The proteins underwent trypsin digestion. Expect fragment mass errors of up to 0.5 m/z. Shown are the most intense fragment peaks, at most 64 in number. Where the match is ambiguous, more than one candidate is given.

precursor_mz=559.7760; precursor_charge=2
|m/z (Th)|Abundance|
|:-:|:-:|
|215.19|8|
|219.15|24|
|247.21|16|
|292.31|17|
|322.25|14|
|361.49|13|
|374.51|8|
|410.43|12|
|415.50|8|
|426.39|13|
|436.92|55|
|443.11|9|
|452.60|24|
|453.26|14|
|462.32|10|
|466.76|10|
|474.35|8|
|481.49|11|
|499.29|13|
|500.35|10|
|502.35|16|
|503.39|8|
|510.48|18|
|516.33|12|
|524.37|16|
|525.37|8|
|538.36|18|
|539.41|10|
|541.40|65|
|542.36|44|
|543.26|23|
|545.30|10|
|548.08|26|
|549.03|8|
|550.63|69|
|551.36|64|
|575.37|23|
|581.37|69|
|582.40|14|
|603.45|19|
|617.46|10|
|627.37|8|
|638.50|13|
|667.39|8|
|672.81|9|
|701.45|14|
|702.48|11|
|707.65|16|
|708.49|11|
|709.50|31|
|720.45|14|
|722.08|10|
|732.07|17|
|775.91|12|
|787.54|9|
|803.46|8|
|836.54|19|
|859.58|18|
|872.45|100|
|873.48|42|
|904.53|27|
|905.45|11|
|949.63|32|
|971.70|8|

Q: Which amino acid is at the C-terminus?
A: R (arginine).

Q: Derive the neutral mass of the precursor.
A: Result 1117.537 Da; calc: (m/z − 1.00728) × 2.

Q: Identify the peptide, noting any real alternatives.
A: VFYQGAMFR (very high)

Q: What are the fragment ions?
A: 219.15 a2, 247.21 b2, 322.25 y2, 410.43 b3, 436.92 y7++, 453.26 y3, 510.48 y8++, 524.37 y4, 538.36 b4, 550.63 p-H2O++, 581.37 y5, 582.40 y5 M+1, 709.50 y6, 872.45 y7, 873.48 y7 M+1

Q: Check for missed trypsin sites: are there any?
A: Zero.

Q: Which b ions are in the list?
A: b2, b3 and b4.